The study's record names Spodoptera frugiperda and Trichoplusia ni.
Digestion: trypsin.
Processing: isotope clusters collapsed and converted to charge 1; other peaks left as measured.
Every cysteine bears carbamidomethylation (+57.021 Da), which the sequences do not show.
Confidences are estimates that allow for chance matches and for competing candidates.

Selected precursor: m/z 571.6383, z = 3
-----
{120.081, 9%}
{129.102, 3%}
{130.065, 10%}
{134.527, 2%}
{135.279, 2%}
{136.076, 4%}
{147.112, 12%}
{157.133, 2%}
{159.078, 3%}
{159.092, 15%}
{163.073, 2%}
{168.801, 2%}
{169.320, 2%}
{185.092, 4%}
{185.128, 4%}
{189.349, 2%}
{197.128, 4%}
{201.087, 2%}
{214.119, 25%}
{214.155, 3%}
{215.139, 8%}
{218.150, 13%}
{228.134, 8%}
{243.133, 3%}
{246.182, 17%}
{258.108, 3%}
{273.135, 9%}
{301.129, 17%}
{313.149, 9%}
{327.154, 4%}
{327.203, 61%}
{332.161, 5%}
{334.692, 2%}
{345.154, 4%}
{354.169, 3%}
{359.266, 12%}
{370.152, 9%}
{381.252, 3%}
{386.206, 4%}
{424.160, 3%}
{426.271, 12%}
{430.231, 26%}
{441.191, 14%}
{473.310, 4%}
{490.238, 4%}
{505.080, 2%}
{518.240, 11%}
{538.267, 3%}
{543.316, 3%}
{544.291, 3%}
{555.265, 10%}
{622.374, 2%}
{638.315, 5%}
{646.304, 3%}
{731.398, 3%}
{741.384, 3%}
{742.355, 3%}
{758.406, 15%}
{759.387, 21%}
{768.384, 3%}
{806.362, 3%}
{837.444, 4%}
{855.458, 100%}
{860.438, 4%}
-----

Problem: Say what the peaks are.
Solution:
- y1 +K, 147.112
- y2 +A, 218.150
- y4 +PD, 430.231
- y5 +L, 543.316
- y7 +SQ, 758.406
- y8 +P, 855.458
- b6, 759.387
- y1-H2O, 129.102
- y8-H2O, 837.444
- b6-NH3, 742.355
- a2, 214.155
- internal PSQ, 313.149
- internal PSF, 332.161
- internal PSFW, 518.240
- internal PSQLPD, 638.315
- F immonium, 120.081
- W immonium, 159.092

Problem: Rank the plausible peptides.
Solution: QLPSFWVPSQLPDAK
Match probability: 99%